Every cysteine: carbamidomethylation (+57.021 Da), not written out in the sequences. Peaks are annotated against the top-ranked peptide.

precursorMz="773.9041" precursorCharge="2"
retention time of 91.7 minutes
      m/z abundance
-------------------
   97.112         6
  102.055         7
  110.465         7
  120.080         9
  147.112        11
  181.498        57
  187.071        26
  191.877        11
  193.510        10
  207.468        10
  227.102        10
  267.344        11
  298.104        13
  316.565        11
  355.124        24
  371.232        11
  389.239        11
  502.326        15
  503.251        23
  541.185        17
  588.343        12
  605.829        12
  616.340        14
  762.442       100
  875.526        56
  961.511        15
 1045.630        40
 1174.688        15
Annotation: {"a1": 102.055, "y1": 147.112, "b2": 187.071, "b4-H2O": 355.124, "y3-H2O": 371.232, "y3": 389.239, "y4": 502.326, "internal PYLE": 503.251, "b6-H2O": 541.185, "internal PYLEI": 616.340, "y6": 762.442, "y7": 875.526, "y9": 1045.630, "y10": 1174.688}
Best match: EGGEEGLLPYLEIK - almost certain
Elemental formula: C70H111N15O24; Monoisotopic mass: 1545.7926 Da; Bond coverage: 8 of 13; Protein's organism: Toxoplasma gondii; Measured neutral mass: 1545.794 Da; Order not fixed by the main ion series: E1-G2, G3-E4, G6-L7, P9-Y10, E12-I13

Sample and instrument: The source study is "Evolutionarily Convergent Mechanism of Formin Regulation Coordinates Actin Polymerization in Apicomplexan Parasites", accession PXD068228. Sample from Toxoplasma gondii ME49. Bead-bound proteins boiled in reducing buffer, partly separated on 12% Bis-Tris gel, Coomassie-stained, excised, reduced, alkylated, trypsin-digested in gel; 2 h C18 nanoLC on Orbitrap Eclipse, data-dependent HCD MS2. Recorded for this sample: strain: ME49; extract: in-gel tryptic digest. The digest was prepared with trypsin. The mass spectrometer used for acquisition was Orbitrap Eclipse.